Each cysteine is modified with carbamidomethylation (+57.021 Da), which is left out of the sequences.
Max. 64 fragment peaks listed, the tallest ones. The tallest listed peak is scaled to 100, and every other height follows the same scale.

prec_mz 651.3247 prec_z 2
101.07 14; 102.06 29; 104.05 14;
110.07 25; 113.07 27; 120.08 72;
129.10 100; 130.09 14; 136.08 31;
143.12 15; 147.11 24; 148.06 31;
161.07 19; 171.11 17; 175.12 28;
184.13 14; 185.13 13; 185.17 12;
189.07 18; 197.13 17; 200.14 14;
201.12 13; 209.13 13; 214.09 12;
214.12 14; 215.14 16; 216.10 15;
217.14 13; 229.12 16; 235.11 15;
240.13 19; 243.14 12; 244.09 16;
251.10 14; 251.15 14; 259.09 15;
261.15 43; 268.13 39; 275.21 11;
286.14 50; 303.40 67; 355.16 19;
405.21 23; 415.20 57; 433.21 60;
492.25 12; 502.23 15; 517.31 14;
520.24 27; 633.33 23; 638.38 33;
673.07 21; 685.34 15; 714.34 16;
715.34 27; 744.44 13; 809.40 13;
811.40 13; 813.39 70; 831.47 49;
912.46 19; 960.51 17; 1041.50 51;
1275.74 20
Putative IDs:
1. IHFATDQVEIE - confident, 99%
Modifications: none
Theoretical neutral mass: 1300.6299 Da
Error: +3.8 ppm
Share of listed intensity explained: 26%
Cleavages seen: 6 of 10
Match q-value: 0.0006
Taxon: Drosophila melanogaster
Measured neutral mass: 1300.635 Da
Annotated peaks:
  101.07 immonium Q
  102.06 immonium E
  110.07 immonium H
  120.08 immonium F
  148.06 y1
  243.14 y2-H2O
  251.15 b2
  261.15 y2
  685.34 b6
  714.34 y6-H2O
  813.39 b7
  912.46 b8
  1041.50 b9

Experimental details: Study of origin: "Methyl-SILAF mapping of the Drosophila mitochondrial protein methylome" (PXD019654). The sample material stems from Drosophila melanogaster. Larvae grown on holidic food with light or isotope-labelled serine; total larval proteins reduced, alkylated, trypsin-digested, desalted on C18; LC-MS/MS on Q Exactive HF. The proteins had been digested by trypsin. The experiment used HCD for fragmentation.